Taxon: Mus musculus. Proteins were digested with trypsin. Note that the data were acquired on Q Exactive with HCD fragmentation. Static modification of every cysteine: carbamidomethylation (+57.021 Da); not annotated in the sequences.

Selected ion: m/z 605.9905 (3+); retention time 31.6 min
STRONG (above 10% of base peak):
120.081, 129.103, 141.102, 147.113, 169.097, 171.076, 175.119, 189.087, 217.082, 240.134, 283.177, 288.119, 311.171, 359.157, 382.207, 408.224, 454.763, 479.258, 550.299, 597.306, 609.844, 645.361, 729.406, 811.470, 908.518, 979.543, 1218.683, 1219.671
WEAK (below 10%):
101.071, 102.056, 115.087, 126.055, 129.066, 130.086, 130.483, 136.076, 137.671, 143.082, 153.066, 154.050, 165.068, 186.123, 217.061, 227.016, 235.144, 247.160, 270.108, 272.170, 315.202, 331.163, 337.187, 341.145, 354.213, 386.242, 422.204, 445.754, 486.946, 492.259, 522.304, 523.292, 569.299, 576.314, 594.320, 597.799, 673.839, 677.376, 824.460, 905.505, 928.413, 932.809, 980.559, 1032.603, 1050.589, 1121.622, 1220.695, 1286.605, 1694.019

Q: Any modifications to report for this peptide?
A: No, there is none to report.

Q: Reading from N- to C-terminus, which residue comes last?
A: Lysine, K.

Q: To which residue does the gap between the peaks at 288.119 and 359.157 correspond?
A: Taking the difference yields 71.038, in agreement with alanine (A), residue mass 71.037.

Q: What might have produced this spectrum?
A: SEAAPAAPAAAPPAEKAPAK
Est. probability: 0.99

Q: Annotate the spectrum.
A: 147.113 -> y1, 315.202 -> y3, 386.242 -> y4, 811.470 -> y8, 908.518 -> y9, 454.763 -> y9^2+, 979.543 -> y10, 1050.589 -> y11, 1121.622 -> y12, 1218.683 -> y13, 609.844 -> y13^2+, 645.361 -> y14^2+, 729.406 -> y16^2+, 217.082 -> b2, 288.119 -> b3, 359.157 -> b4, 129.103 -> y1-H2O, 130.086 -> y1-NH3, 445.754 -> y9-H2O^2+, 270.108 -> b3-H2O, 341.145 -> b4-H2O, 189.087 -> a2, 331.163 -> a4, 115.087 -> internal-AA-CO, 141.102 -> internal-AP-CO, 143.082 -> internal-AA, 169.097 -> internal-AP, 240.134 -> internal-AAP, 311.171 -> internal-AAPA, 337.187 -> internal-PAAP, 408.224 -> internal-PAAPA, 479.258 -> internal-PAAPAA, 594.320 -> internal-PPAEKA, 102.056 -> immonium E

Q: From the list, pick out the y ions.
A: y1, y3, y4, y8, y9, y10, y11, y12, y13, y14 and y16.

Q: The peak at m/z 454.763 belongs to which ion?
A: Peak m/z 454.763 -> y9^2+: the last 9 residues (PPAEKAPAK), charge 2+.

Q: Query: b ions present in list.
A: b2, b3 and b4.